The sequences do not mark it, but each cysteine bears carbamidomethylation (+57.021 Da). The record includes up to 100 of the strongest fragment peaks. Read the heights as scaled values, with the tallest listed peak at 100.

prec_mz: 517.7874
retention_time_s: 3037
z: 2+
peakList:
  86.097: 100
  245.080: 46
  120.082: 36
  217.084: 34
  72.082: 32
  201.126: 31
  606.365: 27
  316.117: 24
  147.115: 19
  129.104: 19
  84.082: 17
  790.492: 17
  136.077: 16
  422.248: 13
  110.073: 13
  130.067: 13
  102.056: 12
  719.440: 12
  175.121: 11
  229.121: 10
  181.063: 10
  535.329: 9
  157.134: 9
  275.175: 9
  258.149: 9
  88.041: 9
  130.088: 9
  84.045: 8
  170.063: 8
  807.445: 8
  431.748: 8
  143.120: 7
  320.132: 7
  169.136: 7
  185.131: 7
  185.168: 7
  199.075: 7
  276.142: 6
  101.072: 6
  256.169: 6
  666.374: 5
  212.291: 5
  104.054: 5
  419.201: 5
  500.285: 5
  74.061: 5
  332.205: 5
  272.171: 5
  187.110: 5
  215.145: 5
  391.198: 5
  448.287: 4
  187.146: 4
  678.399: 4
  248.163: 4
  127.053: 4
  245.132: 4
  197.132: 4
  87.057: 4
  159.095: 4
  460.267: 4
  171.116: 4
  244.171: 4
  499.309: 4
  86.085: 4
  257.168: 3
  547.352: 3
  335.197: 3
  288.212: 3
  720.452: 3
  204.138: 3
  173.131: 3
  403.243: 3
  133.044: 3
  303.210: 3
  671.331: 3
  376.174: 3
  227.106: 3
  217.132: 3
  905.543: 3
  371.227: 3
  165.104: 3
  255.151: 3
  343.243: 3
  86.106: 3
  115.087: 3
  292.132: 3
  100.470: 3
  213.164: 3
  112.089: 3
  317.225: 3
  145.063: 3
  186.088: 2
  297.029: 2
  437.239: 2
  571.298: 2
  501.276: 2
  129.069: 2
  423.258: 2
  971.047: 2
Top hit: DEAIALFQK (prob. 0.99)
Modified residues: none | Monoisotopic mass: 1033.5444 Da | Share of listed intensity explained: 52% | Bonds covered: 8 of 8 | Source protein: Valine--tRNA ligase (VARS1, P26640) | Protein's organism: Homo sapiens | Precursor neutral mass: 1033.560 Da | Specificity: one end was not made by the enzyme | Residues the ladder does not order: none
Peak annotations:
86.10 → L/I immonium
245.08 → b2+
120.08 → F immonium
217.08 → a2+
606.37 → y5+
316.12 → b3+
147.12 → y1+
129.10 → y1-H2O+
84.08 → K-NH3 immonium
790.49 → y7+
422.25 → y3+
102.06 → E immonium
535.33 → y4+
157.13 → int(AI-CO)
275.18 → y2+
258.15 → y2-NH3+
88.04 → a1+
130.09 → y1-NH3+
84.05 → E-H2O immonium
185.13 → int(AI)
101.07 → Q immonium
256.17 → int(AIA)
460.27 → y8++

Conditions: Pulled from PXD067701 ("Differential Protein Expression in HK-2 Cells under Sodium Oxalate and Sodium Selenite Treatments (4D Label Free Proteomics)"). This one is from Homo sapiens. The sample was digested using trypsin. Fragmentation by HCD; spectra measured on Q Exactive.